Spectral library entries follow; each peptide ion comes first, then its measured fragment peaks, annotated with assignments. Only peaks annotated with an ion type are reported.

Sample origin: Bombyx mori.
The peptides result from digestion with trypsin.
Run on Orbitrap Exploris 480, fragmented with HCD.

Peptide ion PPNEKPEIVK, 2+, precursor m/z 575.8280
1053.597/41% y9;
1004.546/23% b9;
956.547/25% y8;
905.475/31% b8;
842.503/14% y7;
792.392/25% b7;
713.460/13% y6;
585.362/36% y5;
566.296/43% b5;
527.302/95% y9^2;
502.777/13% b9^2;
478.774/11% y8^2;
469.241/12% int PNEK;
453.242/29% b8^2;
438.200/13% b4;
396.699/10% b7^2;
341.146/13% int PNE;
340.190/11% int PEI;
246.182/45% y2;
147.113/100% y1;
130.087/54% y1-NH3;
129.103/99% y1-H2O
Confidence in the match: confident